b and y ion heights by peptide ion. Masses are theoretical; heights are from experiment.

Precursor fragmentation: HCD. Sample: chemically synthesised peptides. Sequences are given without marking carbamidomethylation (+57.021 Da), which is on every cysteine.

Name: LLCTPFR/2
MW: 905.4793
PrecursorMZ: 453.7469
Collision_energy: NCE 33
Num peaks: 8
175.119 351 y1
227.175 105 b2
322.187 41 y2
387.206 20 b3
419.240 251 y3
520.288 233 y4
680.318 999 y5
793.403 185 y6

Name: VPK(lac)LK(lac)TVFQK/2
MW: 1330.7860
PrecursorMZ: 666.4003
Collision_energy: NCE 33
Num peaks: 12
147.113 284 y1
197.128 999 b2
275.171 43 y2
397.245 111 b3
422.240 94 y3
510.329 45 b4
616.866 357 y9^2
622.356 89 y5
811.492 35 b6
822.472 99 y6
935.556 117 y7
1135.672 108 y8

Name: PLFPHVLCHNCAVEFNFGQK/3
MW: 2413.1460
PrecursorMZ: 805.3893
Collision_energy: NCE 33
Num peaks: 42
147.113 98 y1
211.144 999 b2
240.134 31 y4^2
275.171 54 y2
297.156 16 y5^2
332.193 193 y3
346.200 18 b6^2
358.213 211 b3
455.265 26 b4
479.261 191 y4
482.757 12 b8^2
551.287 13 b9^2
592.324 45 b5
593.304 123 y5
600.279 15 y10^2
608.308 51 b10^2
688.324 55 b11^2
691.393 48 b6
723.842 58 b12^2
725.830 41 y12^2
740.373 199 y6
773.376 41 b13^2
804.477 27 b7
805.846 19 y13^2
837.898 62 b14^2
862.388 55 y14^2
869.415 273 y7
911.432 16 b15^2
911.922 90 y15^2
964.507 46 b8
968.484 186 y8
980.451 89 y16^2
1028.978 229 y17^2
1039.521 109 y9
1101.566 29 b9
1102.512 35 y18^2
1199.551 93 y10
1313.594 107 y11
1450.653 65 y12
1610.684 44 y13
1723.768 51 y14
1822.836 11 y15

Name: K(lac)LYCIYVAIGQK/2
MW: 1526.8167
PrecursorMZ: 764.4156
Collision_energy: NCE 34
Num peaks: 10
147.113 445 y1
275.171 151 y2
314.207 999 b2
332.193 987 y3
445.277 689 y4
477.271 841 b3
516.314 900 y5
615.382 459 y6
778.446 980 y7
891.530 605 y8

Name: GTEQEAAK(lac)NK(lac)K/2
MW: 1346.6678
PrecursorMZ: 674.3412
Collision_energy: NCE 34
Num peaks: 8
147.113 559 y1
159.076 175 b2
347.229 376 y2
461.272 356 y3
661.388 444 y4
732.425 685 y5
803.462 999 y6
932.505 587 y7

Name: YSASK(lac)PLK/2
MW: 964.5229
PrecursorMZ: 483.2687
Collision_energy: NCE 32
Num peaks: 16
147.113 225 y1
251.103 297 b2
260.197 34 y2
279.186 5 y4^2
322.140 10 b3
322.703 27 y5^2
357.250 745 y3
358.221 18 y6^2
401.737 21 y7^2
409.172 10 b4
557.366 123 y4
644.398 251 y5
706.341 5 b6
715.435 760 y6
802.467 999 y7
819.425 14 b7

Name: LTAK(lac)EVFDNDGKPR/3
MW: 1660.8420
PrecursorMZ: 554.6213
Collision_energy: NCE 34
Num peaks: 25
175.119 278 y1
215.139 294 b2
229.148 53 y4^2
272.172 562 y2
286.661 53 y5^2
343.683 132 y6^2
400.267 41 y3
401.196 480 y7^2
457.288 687 y4
474.730 400 y8^2
486.292 33 b4
524.265 170 y9^2
572.315 242 y5
588.786 287 y10^2
615.335 65 b5
686.358 483 y6
688.844 312 y11^2
714.403 39 b6
724.362 285 y12^2
774.886 108 y13^2
801.385 629 y7
948.453 999 y8
1047.522 586 y9
1176.564 525 y10
1376.680 62 y11

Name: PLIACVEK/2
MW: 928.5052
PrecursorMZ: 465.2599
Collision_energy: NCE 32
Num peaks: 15
147.113 449 y1
211.144 747 b2
268.131 15 y4^2
276.155 170 y2
324.228 99 b3
360.191 58 y6^2
375.224 142 y3
395.265 56 b4
535.254 120 y4
555.296 45 b5
606.292 412 y5
654.364 60 b6
719.376 999 y6
783.407 10 b7
832.460 422 y7

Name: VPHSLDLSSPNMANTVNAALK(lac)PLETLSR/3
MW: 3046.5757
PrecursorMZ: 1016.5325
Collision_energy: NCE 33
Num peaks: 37
175.119 178 y1
197.128 29 b2
262.151 25 y2
334.187 36 b3
375.235 51 y3
408.235 37 y7^2
421.219 16 b4
476.283 121 y4
508.293 38 y8^2
534.303 24 b5
574.291 43 b11^2
605.325 53 y5
639.811 20 b12^2
649.330 39 b6
675.330 18 b13^2
718.409 25 y6
762.414 51 b7
782.875 37 b15^2
815.462 999 y7
849.446 49 b8
924.949 26 b18^2
936.479 82 b9
960.468 111 b19^2
1008.033 13 y18^2
1015.578 374 y8
1128.662 299 y9
1147.574 76 b11
1199.699 280 y10
1270.737 114 y11
1278.615 50 b12
1349.652 65 b13
1384.779 294 y12
1463.695 22 b14
1483.848 56 y13
1564.742 14 b15
1584.896 14 y14
1663.811 15 b16

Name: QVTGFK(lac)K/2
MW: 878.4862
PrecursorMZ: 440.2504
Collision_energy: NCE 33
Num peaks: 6
147.113 440 y1
228.134 379 b2
329.182 47 b3
494.297 237 y3
551.319 532 y4
652.366 999 y5

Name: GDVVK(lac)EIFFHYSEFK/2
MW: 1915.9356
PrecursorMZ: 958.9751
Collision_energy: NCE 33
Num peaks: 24
147.113 242 y1
173.056 71 b2
272.124 999 b3
294.181 361 y2
371.193 210 b4
423.224 37 y3
510.256 287 y4
571.309 160 b5
609.303 29 y9^2
673.319 406 y5
700.351 117 b6
773.882 170 y11^2
810.378 503 y6
813.435 30 b7
823.417 63 y12^2
957.446 440 y7
960.504 33 b8
1104.515 708 y8
1217.599 510 y9
1244.631 48 b10
1346.642 652 y10
1546.758 567 y11
1623.769 54 b13
1645.826 107 y12